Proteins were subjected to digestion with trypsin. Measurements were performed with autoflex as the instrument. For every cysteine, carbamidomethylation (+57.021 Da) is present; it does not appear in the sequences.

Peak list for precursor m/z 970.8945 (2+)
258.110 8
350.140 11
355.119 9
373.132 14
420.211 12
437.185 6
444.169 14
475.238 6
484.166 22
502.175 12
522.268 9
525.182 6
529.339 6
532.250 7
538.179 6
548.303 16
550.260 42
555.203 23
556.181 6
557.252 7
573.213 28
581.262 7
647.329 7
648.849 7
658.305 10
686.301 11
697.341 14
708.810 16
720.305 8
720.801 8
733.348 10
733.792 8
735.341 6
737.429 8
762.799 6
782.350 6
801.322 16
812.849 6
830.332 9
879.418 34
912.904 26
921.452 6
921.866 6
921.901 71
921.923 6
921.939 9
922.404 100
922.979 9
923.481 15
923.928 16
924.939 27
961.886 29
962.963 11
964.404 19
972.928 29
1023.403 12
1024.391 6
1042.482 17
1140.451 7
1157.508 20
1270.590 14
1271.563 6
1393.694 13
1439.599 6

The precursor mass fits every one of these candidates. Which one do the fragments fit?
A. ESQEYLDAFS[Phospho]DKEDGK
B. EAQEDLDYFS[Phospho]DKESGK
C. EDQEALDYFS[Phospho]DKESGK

Choice C (EDQEALDYFS[Phospho]DKESGK).

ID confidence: almost certain
Annotated peaks: 258.110 [int. QE]; 355.119 [b3-H2O]; 373.132 [b3]; 420.211 [y4]; 444.169 [int. DQEA]; 484.166 [b4-H2O]; 502.175 [b4]; 548.303 [y5]; 555.203 [b5-H2O]; 556.181 [b5-NH3]; 573.213 [b5]; 658.305 [a6]; 686.301 [b6]; 720.305 [y12²⁺]; 720.801 [y12²⁺ isotope]; 801.322 [b7]; 830.332 [y7]; 879.418 [y8-H3PO4]; 921.901 [parent-H3PO4²⁺]; 922.404 [parent-H3PO4²⁺ isotope]; 961.886 [parent-H2O²⁺]; 964.404 [b8]; 1042.482 [y9-H3PO4]; 1140.451 [y9]; 1157.508 [y10-H3PO4]; 1270.590 [y11-H3PO4]; 1439.599 [y12]